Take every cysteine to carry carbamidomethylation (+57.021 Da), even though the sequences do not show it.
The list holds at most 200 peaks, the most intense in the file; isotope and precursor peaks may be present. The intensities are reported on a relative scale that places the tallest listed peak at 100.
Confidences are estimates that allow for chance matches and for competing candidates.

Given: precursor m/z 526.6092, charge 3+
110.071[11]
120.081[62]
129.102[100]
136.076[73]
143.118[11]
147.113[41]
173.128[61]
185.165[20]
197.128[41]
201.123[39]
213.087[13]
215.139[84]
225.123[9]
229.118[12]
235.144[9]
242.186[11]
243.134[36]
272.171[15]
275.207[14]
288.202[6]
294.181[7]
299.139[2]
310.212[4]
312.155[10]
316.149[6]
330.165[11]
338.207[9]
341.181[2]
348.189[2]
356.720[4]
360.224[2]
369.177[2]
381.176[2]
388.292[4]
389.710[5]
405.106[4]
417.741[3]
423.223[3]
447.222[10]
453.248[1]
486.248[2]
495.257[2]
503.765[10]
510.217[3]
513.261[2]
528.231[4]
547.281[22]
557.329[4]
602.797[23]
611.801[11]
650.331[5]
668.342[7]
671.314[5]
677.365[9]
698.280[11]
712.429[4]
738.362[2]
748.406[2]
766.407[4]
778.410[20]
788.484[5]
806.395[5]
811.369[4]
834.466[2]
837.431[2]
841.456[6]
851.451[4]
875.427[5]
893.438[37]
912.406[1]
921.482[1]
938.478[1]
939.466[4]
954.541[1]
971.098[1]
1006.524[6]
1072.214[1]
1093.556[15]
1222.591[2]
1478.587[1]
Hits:
#1 ELLESLDTECIKK, probability 0.99
Modifications: only the fixed ones
Calculated monoisotopic mass: 1576.8018 Da
Error: +2.5 ppm
Bonds covered: 10 of 12
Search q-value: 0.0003
Observed mass: 1576.806 Da
Residues whose order the peaks leave open: E1-L2, E9-C10
Fragment assignments: 129.10 (y1-H2O); 147.11 (y1); 215.14 (a2); 225.12 (b2-H2O); 243.13 (b2); 275.21 (y2); 312.16 (internal LES-H2O); 316.15 (internal SLD); 330.17 (internal LES); 338.21 (b3-H2O); 388.29 (y3); 389.71 (y6(2+)); 447.22 (y7(2+)); 503.77 (y8(2+)); 547.28 (y9(2+)); 602.80 (y10-H2O(2+)); 611.80 (y10(2+)); 668.34 (y11(2+)); 677.37 (y5); 778.41 (y6); 875.43 (y7-H2O); 893.44 (y7); 1006.52 (y8); 1093.56 (y9); 1222.59 (y10)

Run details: The specimen is from Bos taurus. Genome-centric metaproteomics of rumen fluid from lactating dairy cows and goats fed a control hay/concentrate diet or a diet supplemented with corn oil and wheat starch, which lowers methane emission. The study asks what metabolic niches rumen ciliate protozoa occupy relative to bacteria and how diet shifts them; an independent bull feeding dataset was used for validation. Rumen fluid bead-beaten in SDS/DTT lysis buffer, brief SDS-PAGE clean-up, in-gel reduction, alkylation and trypsin digestion, C18 ZipTip; nano-LC-MS/MS on Q Exactive HF, label-free quantification (FragPipe/IonQuant). Experimental condition: material: rumen fluid; extract: SDS lysate, in-gel tryptic digest. The digesting enzyme was trypsin. The instrument was Q Exactive HF.